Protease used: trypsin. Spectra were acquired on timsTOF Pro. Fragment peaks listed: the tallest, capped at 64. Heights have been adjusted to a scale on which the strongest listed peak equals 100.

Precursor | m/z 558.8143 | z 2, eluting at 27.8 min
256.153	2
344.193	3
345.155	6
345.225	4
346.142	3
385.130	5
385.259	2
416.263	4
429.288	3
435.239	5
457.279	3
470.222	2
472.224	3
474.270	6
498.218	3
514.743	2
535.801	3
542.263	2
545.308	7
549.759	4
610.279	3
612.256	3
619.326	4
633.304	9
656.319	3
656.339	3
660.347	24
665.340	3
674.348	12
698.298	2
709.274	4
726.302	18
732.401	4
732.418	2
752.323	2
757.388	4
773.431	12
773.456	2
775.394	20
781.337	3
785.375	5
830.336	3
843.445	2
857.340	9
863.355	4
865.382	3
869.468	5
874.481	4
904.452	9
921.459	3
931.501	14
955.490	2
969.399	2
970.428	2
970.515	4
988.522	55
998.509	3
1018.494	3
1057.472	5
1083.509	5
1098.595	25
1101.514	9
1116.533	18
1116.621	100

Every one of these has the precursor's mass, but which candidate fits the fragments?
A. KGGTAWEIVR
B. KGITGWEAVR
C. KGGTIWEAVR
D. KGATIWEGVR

C, sequence KGGTIWEAVR. Matched ions (b and y): 6 for A, 7 for B, 10 for C and 3 for D.

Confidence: very strong
Ions assigned:
344.193,b4
345.225,y3
457.279,b5
474.270,y4
660.347,y5
773.431,y6
843.445,b8
874.481,y7
931.501,y8
970.515,y9-H2O
988.522,y9
1116.621,precursor